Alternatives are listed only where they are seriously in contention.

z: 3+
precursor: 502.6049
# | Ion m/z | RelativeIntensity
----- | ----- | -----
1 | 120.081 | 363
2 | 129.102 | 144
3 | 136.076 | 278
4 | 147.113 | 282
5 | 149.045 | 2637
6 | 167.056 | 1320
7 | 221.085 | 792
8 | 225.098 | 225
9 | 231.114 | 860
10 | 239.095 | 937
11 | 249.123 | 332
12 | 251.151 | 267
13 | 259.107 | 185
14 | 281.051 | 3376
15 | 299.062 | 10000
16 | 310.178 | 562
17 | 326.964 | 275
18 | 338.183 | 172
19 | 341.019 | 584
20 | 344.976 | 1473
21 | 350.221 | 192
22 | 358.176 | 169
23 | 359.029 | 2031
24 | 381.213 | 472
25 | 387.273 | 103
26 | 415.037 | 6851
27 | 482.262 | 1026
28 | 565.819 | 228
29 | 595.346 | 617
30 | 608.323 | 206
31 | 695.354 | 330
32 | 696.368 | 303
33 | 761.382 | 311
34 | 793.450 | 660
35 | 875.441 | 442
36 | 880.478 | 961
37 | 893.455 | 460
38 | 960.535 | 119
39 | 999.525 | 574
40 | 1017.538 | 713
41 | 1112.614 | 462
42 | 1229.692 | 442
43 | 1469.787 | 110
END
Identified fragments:
120.081  F immonium
129.102  y1-H2O
136.076  Y immonium
147.113  y1
249.123  a2
259.107  b2-H2O
310.178  y2
338.183  LHS internal
350.221  VLH internal
358.176  b3-H2O
381.213  y3
482.262  y4
565.819  y10^2+
595.346  y5
608.323  b5-H2O
695.354  b6-H2O
793.450  y7
880.478  y8
893.455  b8-H2O
999.525  y9-H2O
1017.538  y9
1112.614  y10-H2O
1229.692  y11
Best hit: EFVLHSPTLTAYK (very high)
Formula: C71H108N16O20
Calculated monoisotopic mass: 1504.7926 Da
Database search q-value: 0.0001
Neutral mass: 1504.793 Da

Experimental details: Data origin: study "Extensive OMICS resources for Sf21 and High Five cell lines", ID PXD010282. The study's record names Spodoptera frugiperda and Trichoplusia ni. Sample conditions: strain: High Five; material: cells; extract: tryptic peptides, high pH reversed-phase prefractionated; method: MaxQuant Andromeda peak list, HCD FTMS. Protein cleavage by trypsin. Note that fragments of known charge are reported as if singly charged.